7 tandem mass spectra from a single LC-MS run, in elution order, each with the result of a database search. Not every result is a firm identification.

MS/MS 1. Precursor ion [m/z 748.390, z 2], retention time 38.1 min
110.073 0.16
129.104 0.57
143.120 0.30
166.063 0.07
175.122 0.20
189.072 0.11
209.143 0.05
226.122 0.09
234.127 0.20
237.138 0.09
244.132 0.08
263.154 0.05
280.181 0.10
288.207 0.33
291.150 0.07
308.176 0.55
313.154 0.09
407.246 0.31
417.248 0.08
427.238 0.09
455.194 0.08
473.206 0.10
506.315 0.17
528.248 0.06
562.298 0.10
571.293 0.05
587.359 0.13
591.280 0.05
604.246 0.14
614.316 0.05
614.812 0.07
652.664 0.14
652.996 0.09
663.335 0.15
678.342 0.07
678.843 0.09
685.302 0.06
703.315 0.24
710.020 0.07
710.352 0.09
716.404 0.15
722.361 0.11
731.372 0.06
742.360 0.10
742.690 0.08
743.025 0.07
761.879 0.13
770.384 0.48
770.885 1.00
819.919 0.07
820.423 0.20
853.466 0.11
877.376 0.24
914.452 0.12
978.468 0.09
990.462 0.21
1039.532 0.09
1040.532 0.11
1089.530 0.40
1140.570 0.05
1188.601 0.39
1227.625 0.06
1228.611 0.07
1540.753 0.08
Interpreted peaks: b2 at 308.176 | y10 at 1089.530 | y11 at 1188.601 | b3 at 407.246 | a1 at 143.120 | y8 at 877.376 | y9 at 990.462 | y1 at 175.122 | b4 at 506.315 | immonium H at 110.073 | y12^2 at 663.335 | a2 at 280.181 | y5 at 591.280
Peptide call: [Carbamidomethyl]-IHVVLGNDETGER (leaning); else IH[Carbamidomethyl]VVLGNDETGER (doubtful)

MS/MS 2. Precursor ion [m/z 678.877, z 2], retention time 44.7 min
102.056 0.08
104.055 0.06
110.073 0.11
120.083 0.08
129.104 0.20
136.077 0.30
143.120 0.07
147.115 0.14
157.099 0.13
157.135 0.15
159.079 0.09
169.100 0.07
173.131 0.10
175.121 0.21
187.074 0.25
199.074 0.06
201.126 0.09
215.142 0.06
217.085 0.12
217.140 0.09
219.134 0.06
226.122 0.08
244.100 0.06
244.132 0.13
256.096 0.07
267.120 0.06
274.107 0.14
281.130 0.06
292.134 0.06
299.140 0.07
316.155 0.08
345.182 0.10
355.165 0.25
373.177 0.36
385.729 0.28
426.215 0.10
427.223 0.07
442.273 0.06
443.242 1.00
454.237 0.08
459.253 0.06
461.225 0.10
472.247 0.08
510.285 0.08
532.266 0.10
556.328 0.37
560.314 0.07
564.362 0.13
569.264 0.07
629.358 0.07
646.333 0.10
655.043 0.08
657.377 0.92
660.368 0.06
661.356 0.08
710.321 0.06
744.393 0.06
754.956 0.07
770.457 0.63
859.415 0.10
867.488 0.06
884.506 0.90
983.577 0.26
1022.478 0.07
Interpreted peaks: y4 at 443.242 | y6 at 657.377 | y8 at 884.506 | y7 at 770.457 | y5 at 556.328 | b4 at 373.177 | y9 at 983.577 | b4-18 at 355.165 | y1 at 175.121 | a2 at 129.104 | internal GSE at 274.107 | b3 at 244.132 | b2 at 157.099 | internal SE at 217.085 | y4-17 at 426.215 | a4 at 345.182 | b5-18 at 454.237 | b3-18 at 226.122 | immonium E at 102.056 | internal SEV at 316.155 | b5 at 472.247 | internal GSE-18 at 256.096 | b6-17 at 569.264 | internal LT at 215.142 | internal SE-18 at 199.074 | y8-17 at 867.488 | internal NLTL at 442.273
Peptide call: VGSEVNLTLPNGR via the M+1 peak (confident)
Elemental formula: C57H98N18O20; Theoretical neutral mass: 1354.7205 Da; Cleavages seen: 9 of 12

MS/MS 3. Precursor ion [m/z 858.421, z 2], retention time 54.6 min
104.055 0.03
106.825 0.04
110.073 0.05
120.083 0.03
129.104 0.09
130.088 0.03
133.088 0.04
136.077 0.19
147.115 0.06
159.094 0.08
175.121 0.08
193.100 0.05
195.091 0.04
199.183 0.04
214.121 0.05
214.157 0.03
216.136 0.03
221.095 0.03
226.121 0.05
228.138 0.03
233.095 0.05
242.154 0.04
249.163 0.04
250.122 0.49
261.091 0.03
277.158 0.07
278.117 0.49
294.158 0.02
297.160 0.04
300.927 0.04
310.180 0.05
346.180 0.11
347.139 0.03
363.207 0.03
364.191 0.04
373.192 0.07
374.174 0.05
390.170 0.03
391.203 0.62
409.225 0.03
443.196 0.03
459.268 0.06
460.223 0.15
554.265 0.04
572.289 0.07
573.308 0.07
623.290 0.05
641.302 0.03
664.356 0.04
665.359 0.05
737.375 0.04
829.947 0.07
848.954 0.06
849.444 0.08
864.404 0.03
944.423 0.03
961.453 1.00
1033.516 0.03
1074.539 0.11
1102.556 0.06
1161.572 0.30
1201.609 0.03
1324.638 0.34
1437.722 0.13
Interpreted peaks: y7 at 961.453 | b3 at 391.203 | b2 at 278.117 | a2 at 250.122 | y10 at 1324.638 | y9 at 1161.572 | immonium Y at 136.077 | y11 at 1437.722 | y8 at 1074.539 | internal LYS-18 at 346.180 | y1 at 175.121 | y4 at 572.289 | internal YL at 277.158 | b3-18 at 373.192 | b5-18 at 623.290 | b3-17 at 374.174 | internal YL-28 at 249.163 | b4 at 554.265 | internal LYS at 364.191 | a3 at 363.207 | y7-17 at 944.423 | b5 at 641.302 | y6 at 864.404 | y3 at 409.225 | internal PYE at 390.170 | b2-17 at 261.091
Peptide call: NYLYSIPYEYYAR via the M+1 peak (confident)
Elemental formula: C83H111N17O23; Theoretical neutral mass: 1713.8039 Da; Cleavages seen: 9 of 12

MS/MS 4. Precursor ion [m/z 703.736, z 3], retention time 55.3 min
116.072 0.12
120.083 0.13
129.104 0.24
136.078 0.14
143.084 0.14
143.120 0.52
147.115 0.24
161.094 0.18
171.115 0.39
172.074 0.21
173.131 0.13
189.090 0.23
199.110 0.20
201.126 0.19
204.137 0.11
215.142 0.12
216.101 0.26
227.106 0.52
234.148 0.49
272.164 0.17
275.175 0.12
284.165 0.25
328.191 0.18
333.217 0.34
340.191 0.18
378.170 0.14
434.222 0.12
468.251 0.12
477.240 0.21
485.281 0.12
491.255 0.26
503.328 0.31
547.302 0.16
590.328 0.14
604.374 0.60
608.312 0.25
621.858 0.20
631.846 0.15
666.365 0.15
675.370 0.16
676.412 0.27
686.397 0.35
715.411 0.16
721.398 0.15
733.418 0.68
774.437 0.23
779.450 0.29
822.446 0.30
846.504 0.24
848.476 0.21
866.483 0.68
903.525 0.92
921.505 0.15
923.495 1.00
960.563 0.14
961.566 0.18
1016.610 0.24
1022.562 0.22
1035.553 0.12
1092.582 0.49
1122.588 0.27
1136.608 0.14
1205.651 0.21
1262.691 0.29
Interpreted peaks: y9 at 903.525 | y7 at 733.418 | b8 at 866.483 | y6 at 604.374 | internal PE at 227.106 | internal LG-28 at 143.120 | y2 at 234.148 | b10 at 1092.582 | internal LG at 171.115 | y3 at 333.217 | y5 at 503.328 | b7 at 779.450 | b12 at 1262.691 | b3-18 at 284.165 | y8 at 846.504 | y1 at 147.115 | y10 at 1016.610 | y1-18 at 129.104 | b2 at 189.090 | b8-18 at 848.476 | internal PE-28 at 199.110 | y12^2 at 621.858 | internal LS at 201.126 | a2 at 161.094 | internal PEL at 340.191 | internal TGI at 272.164 | y7-18 at 715.411 | b6 at 666.365 | b12^2 at 631.846 | y18^2 at 960.563 | internal LS-28 at 173.131 | y4-17^2 at 215.142
Peptide call: STLLNHLSPELGLETGIVSK via the M+1 peak (confident)
Elemental formula: C93H158N24O31; Theoretical neutral mass: 2107.1525 Da; Cleavages seen: 13 of 19

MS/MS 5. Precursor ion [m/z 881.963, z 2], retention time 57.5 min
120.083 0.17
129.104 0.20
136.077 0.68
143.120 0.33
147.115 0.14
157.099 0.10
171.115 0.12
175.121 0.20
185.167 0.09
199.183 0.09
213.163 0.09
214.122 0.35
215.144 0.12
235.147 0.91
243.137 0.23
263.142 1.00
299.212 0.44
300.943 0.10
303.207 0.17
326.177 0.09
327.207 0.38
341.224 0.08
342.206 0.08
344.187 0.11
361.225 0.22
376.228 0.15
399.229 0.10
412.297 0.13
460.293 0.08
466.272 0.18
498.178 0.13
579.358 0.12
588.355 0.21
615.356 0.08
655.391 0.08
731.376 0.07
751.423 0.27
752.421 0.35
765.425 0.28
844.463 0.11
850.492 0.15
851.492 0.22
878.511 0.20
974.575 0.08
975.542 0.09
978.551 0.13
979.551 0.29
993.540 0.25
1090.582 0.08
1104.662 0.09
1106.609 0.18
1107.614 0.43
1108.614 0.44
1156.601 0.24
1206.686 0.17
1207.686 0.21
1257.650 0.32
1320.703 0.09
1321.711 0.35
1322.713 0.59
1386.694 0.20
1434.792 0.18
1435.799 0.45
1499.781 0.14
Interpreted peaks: b2 at 263.142 | a2 at 235.147 | immonium Y at 136.077 | y11 at 1257.650 | y7 at 765.425 | y9 at 993.540 | y10 at 1156.601 | y1-18 at 129.104 | y8 at 878.511 | y12 at 1386.694 | y4 at 466.272 | y3 at 303.207 | b3 at 376.228 | y1 at 147.115 | y13 at 1499.781 | y5 at 579.358 | internal IET at 344.187 | internal IET-18 at 326.177 | internal VIE at 342.206
Peptide call: YVIETYDLGELYGVK via the M+1 peak (confident)
Elemental formula: C83H124N16O26; Theoretical neutral mass: 1760.8873 Da; Cleavages seen: 11 of 14

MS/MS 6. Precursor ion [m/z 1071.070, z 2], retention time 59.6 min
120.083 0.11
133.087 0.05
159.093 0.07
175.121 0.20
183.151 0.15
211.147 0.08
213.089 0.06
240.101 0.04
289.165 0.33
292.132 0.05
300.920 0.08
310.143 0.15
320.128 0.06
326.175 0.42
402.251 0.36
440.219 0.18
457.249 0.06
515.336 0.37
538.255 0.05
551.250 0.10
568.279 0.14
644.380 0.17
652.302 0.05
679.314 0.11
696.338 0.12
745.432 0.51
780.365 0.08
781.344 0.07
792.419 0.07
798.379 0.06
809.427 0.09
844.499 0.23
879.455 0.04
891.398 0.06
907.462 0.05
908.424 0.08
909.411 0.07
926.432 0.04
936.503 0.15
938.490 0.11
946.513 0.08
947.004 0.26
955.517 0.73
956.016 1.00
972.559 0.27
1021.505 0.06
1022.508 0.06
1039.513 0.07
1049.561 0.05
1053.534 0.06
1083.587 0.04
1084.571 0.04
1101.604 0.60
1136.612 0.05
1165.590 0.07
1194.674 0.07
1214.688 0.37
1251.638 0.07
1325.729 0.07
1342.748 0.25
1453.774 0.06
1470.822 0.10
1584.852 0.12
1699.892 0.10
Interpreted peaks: y16^2 isotope at 956.016 | y16^2 at 955.517 | y9 at 1101.604 | y6 at 745.432 | internal PLD at 326.175 | y10 at 1214.688 | y4 at 515.336 | y3 at 402.251 | y2 at 289.165 | y8 at 972.559 | y16-17^2 at 947.004 | y11 at 1342.748 | y7 at 844.499 | y1 at 175.121 | internal PLDN at 440.219 | y5 at 644.380 | internal PL-28 at 183.151 | b3-18 at 310.143 | internal PLDNQ at 568.279 | internal PLDNQQ at 696.338 | y13 at 1584.852 | y12 at 1470.822 | y14 at 1699.892 | y16-18^2 at 946.513 | internal PL at 211.147 | b8-18 at 908.424 | b7-18 at 780.365 | b9 at 1039.513 | b7-17 at 781.344 | b8-17 at 909.411 | y11-17 at 1325.729 | b2-18 at 213.089 | b7 at 798.379 | y12-17 at 1453.774 | b9-18 isotope at 1022.508 | b9-18 at 1021.505 | b5-18 at 538.255 | b6-18 at 652.302 | y9-17 at 1084.571 | b8 at 926.432 | y9-18 at 1083.587
Peptide call: ETPLDNQQIEQVTELLNR via the M+1 peak (confident)
Elemental formula: C90H150N26O34; Theoretical neutral mass: 2139.0808 Da; Cleavages seen: 15 of 17

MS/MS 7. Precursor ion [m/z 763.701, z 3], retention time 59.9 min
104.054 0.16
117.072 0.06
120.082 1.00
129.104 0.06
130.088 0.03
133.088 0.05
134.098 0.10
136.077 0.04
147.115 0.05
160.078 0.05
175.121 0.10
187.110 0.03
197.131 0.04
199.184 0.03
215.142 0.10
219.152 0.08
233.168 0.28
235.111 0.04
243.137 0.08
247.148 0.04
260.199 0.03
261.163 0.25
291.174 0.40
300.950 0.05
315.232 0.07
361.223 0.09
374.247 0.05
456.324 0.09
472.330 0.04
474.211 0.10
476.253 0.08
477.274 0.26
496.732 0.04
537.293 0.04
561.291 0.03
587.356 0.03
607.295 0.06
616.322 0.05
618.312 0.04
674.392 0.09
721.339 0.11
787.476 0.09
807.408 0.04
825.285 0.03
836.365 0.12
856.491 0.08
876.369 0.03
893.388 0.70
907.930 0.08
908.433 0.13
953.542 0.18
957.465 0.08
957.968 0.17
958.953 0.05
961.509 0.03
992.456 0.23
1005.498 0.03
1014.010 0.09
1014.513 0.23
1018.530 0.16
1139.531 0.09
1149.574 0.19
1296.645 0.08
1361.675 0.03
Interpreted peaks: immonium F at 120.082 | y8 at 893.388 | y9 at 992.456 | b11 at 1149.574 | b10 at 1018.530 | immonium M at 104.054 | y7 at 836.365 | y6 at 721.339 | y1 at 175.121 | y10 at 1139.531 | y3 at 361.223 | internal FV-28 at 219.152 | y4 at 476.253 | b12 at 1296.645 | y5 at 607.295 | y9^2 at 496.732 | b2 at 235.111 | internal FV at 247.148 | internal SV at 187.110 | y8-17 at 876.369 | b9 at 961.509
Peptide call: FSEGLKDALGMFVGDNMDSVR via the M+1 peak (confident)
Elemental formula: C98H154N26O33S2; Theoretical neutral mass: 2287.0613 Da; Cleavages seen: 12 of 20

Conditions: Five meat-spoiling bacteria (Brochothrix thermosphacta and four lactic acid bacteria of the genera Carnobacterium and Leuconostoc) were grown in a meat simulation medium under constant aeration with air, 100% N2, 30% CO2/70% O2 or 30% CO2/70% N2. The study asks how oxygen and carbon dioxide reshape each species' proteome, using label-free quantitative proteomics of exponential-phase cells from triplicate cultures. The protease here was trypsin. Spectra from Q Exactive HF-X, fragmentation method HCD.